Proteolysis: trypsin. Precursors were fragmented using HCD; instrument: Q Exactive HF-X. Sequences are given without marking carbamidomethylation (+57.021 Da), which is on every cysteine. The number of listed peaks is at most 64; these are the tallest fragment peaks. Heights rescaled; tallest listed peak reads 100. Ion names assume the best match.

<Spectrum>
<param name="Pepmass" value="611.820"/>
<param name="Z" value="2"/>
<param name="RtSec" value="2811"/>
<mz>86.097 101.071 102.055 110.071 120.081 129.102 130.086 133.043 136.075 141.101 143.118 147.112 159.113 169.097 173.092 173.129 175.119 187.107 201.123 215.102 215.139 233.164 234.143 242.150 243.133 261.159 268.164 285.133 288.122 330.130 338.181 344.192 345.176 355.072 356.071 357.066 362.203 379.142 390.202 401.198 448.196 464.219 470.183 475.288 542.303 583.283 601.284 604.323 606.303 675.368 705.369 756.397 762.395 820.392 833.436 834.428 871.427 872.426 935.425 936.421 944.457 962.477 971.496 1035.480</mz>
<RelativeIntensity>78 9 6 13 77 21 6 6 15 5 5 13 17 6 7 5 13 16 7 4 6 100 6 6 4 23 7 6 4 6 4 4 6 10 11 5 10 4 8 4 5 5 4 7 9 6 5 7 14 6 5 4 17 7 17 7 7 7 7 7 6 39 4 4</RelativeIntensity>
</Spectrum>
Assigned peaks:
147.112: y1
234.143: y2
362.203: y3
475.288: y4
604.323: y5
675.368: y6
338.181: y6(2+)
762.395: y7
833.436: y8
962.477: y9
261.159: b2
390.202: b3
129.102: y1-H2O
130.086: y1-NH3
344.192: y3-H2O
345.176: y3-NH3
944.457: y9-H2O
971.496: b9-H2O
233.164: a2
215.139: internal IE-CO
242.150: internal LQ
243.133: internal IE
86.097: Imm-L/I
101.071: Imm-Q
102.055: Imm-E
120.081: Imm-F
ID: FIEASAELQSK, high
Elemental formula: C54H87N13O19
Calculated monoisotopic mass: 1221.6241 Da
Cleavages seen: 9 of 10
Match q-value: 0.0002
Precursor neutral mass: 1221.625 Da
Order not fixed by the main ion series: F1-I2